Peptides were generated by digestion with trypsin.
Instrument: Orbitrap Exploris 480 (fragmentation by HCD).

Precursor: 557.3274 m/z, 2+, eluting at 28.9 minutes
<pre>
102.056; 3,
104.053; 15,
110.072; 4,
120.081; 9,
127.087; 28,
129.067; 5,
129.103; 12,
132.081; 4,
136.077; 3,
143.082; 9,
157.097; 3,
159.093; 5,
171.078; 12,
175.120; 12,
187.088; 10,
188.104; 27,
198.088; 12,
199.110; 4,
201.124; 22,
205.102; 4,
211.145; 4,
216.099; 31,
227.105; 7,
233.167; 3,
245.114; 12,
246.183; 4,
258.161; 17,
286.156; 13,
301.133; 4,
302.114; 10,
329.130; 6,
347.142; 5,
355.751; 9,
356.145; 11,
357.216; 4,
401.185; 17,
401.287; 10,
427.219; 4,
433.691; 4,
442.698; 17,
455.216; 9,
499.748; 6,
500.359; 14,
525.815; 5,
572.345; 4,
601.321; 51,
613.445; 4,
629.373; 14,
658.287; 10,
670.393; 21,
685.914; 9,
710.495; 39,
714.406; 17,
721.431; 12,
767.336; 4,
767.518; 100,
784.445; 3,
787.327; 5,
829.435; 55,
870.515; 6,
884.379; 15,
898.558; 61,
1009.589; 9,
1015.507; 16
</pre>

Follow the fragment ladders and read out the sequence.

The precursor at m/z 557.3274 with charge 2+ has a neutral mass of 1112.640 Da.

Here is the y series, read from the C-terminus and starting from water plus a proton (19.018):
y1 175.120: +156.102 = R
y3 401.287: +226.167 = perhaps L/I + L/I
y4 500.359: +99.072 = V
y5 613.445: +113.086 = L/I
y6 710.495: +97.050 = P
y7 767.518: +57.023 = G
y8 898.558: +131.040 = M
Last y ion to MH+: 215.09 = a gap that could be N + T, or Q + S

b series, N-terminal residue first, counted from a proton (1.007):
b2 216.099: +215.092 = a gap that could be N + T, or Q + S
b3 347.142: +131.043 = M

From these steps alone: [gap 215.092]MGPLV[gap 226.167]R. Read L as L or I.

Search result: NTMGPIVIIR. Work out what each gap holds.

NT weighs 215.091, for the gap of 215.092.
II weighs 226.168, for the gap of 226.167.
Calculated mass 1112.638 Da; observed 1112.640 Da.

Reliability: 0.99
Interpreted peaks: {"104.053": "imm M", "175.120": "y1", "188.104": "a2", "198.088": "b2-H2O", "216.099": "b2", "329.130": "b3-H2O", "347.142": "b3", "355.751": "y6++", "401.287": "y3", "500.359": "y4", "613.445": "y5", "710.495": "y6", "767.518": "y7", "898.558": "y8"}